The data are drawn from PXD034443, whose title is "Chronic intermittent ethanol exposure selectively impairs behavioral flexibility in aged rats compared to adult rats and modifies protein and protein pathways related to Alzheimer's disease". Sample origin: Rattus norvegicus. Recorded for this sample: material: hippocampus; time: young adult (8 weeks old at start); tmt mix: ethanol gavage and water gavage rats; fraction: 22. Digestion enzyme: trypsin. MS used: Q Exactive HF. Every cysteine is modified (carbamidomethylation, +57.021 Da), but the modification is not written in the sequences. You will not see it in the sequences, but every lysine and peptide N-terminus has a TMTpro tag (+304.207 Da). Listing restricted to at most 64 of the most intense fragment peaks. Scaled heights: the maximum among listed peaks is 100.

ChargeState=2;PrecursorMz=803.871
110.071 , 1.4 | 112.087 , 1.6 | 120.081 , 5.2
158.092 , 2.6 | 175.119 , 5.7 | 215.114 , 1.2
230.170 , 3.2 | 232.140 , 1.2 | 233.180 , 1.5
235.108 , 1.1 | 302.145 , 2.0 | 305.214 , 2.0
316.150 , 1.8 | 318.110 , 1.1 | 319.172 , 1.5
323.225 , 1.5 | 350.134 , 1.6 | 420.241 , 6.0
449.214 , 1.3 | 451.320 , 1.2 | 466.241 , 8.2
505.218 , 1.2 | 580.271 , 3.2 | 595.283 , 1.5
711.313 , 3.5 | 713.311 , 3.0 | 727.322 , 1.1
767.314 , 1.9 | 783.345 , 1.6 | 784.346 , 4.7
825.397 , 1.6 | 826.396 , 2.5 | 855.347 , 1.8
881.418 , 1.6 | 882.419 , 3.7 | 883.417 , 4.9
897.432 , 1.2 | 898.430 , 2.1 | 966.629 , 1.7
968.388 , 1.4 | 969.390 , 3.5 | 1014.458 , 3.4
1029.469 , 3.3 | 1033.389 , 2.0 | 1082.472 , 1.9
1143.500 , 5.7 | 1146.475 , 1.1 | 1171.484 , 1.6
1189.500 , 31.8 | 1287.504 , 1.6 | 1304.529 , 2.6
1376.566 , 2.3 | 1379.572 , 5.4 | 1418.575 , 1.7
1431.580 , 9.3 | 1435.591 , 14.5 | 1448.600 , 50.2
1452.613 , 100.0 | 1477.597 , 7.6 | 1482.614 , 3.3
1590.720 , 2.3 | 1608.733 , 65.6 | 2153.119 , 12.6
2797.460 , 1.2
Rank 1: DCMLGMEFSGR [90%]
Backbone bonds with an ion: 10 of 10
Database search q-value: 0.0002
Species: Rattus norvegicus
Order taken from the database: none
Annotated peaks: y4 at 466.24 | b1 at 420.24 | y1 at 175.12 | imm F at 120.08 | b3 at 711.31 | b2 at 580.27 | y1-NH3 at 158.09 | y3-NH3 at 302.15 | cleaved tag at 305.21 | b5 at 881.42 | imm R-NH3 at 112.09 | y7 at 783.35 | y3 at 319.17 | y5 at 595.28 | y4-NH3 at 449.21 | y2 at 232.14 | y2-NH3 at 215.11